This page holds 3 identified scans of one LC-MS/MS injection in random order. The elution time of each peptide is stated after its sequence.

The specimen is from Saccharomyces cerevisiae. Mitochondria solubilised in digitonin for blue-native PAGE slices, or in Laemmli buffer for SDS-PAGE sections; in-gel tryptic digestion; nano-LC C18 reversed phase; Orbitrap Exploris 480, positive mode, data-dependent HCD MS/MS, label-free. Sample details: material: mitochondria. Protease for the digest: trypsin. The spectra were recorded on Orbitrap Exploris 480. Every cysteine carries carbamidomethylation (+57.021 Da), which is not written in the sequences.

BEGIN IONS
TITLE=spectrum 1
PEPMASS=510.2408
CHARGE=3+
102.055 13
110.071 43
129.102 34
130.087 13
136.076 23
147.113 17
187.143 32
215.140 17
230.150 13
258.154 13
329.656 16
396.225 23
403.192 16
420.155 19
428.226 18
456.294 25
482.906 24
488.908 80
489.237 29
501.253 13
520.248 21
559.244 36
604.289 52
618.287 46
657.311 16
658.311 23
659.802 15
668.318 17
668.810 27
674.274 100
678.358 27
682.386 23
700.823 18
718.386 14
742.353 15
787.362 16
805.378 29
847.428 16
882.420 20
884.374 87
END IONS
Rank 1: TREGN(deam)DLYREM(ox)K
Confidence: 98%
Peak identities:
m/z 102.06: immonium E
m/z 129.10: y1-H2O+
m/z 130.09: y1-NH3+
m/z 136.08: immonium Y
m/z 147.11: y1+
m/z 230.15: y2-CH4SO+
m/z 258.15: b2+
m/z 396.23: y6-CH4SO++
m/z 428.23: y6++
m/z 488.91: precursor-CH4SO+++
m/z 559.24: b5+
m/z 618.29: b10++
m/z 674.27: b6+
m/z 678.36: y5-CH4SO+
m/z 742.35: y5+
m/z 787.36: b7+
Elution time: 36.6 minutes

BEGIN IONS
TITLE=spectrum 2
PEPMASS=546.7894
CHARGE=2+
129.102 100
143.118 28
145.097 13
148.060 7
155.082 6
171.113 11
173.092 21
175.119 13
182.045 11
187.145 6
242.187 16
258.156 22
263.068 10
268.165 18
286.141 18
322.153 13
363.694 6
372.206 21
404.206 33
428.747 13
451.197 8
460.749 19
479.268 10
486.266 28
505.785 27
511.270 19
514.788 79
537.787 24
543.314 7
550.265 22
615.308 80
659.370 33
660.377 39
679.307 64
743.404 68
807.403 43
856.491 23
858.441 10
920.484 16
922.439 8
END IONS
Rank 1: ATLKEVEM(ox)R
Confidence: 99%
Peak identities:
m/z 145.10: a2+
m/z 155.08: b2-H2O+
m/z 173.09: b2+
m/z 175.12: y1+
m/z 258.16: y2-CH4SO+
m/z 268.17: b3-H2O+
m/z 322.15: y2+
m/z 372.21: y6-CH4SO++
m/z 404.21: y6++
m/z 428.75: y7-CH4SO++
m/z 451.20: y3+
m/z 460.75: y7++
m/z 486.27: y4-CH4SO+
m/z 511.27: y8++
m/z 514.79: precursor-CH4SO++
m/z 537.79: precursor-H2O++
m/z 543.31: b5+
m/z 550.27: y4+
m/z 615.31: y5-CH4SO+
m/z 679.31: y5+
m/z 743.40: y6-CH4SO+
m/z 807.40: y6+
m/z 856.49: y7-CH4SO+
m/z 920.48: y7+
Elution time: 41.3 minutes

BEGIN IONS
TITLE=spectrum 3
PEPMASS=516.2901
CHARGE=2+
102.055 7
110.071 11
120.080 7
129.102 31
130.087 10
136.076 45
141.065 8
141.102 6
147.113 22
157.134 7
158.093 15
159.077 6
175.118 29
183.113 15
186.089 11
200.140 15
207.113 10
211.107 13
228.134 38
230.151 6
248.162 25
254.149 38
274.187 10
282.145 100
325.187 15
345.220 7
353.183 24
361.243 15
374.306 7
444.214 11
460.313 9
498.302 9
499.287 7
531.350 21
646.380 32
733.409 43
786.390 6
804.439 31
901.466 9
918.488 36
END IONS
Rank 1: INASN(deam)AVITK
Confidence: 99%
Peak identities:
m/z 129.10: y1-H2O+
m/z 130.09: y1-NH3+
m/z 141.07: internal-AS-H2O
m/z 147.11: y1+
m/z 158.09: internal-NA-CO
m/z 159.08: internal-AS
m/z 186.09: internal-NA
m/z 200.14: a2+
m/z 211.11: b2-NH3+
m/z 228.13: b2+
m/z 230.15: y2-H2O+
m/z 248.16: y2+
m/z 282.15: b3-NH3+
m/z 361.24: y3+
m/z 460.31: y4+
m/z 531.35: y5+
m/z 646.38: y6+
m/z 733.41: y7+
m/z 804.44: y8+
m/z 901.47: y9-NH3+
m/z 918.49: y9+
Elution time: 49.4 minutes